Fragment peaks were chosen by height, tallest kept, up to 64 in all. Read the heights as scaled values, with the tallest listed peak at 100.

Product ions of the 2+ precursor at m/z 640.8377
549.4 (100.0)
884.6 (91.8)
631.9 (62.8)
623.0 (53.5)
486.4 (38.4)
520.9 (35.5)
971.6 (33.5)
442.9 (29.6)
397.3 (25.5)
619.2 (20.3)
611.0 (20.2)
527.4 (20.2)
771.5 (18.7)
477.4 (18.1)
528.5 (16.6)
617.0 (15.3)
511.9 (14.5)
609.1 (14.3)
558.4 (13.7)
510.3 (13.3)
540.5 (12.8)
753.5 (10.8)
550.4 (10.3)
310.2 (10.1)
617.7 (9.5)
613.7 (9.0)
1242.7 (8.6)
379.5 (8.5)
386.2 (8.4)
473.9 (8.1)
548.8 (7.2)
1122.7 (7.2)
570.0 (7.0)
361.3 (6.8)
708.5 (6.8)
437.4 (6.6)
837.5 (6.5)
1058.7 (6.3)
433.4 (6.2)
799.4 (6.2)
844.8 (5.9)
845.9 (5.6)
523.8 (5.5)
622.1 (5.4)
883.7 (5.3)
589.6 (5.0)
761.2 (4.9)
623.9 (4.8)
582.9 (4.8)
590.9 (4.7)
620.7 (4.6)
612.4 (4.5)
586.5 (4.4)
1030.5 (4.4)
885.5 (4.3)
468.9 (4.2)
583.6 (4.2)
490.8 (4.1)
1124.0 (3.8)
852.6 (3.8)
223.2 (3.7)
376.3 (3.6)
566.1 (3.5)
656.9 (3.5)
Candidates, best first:
1. [+229.1629]-QAVDQISSGF: almost certain
Mass error: -0.2 ppm | Matched intensity: 31% | Cleavages seen: 5 of 9 | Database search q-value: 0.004 | Taxon: Mus musculus | Precursor neutral mass: 1279.661 Da | Termini: one end was not made by the enzyme
Peak assignments: 223.2: y2, 310.2: y3, 397.3: y4, 510.3: y5, 631.9: precursor-H2O^2+, 753.5: y7 or b5-H2O, 771.5: b5, 852.6: y8, 884.6: b6, 885.5: b6 iso1, 971.6: b7, 1058.7: b8

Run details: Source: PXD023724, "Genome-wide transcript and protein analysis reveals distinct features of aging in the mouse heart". Species: Mus musculus. Protease for the digest: trypsin. Instrument used: Orbitrap Fusion. Fragmentation used: CID. Fragments were measured at unit resolution, so match them within 0.5 m/z.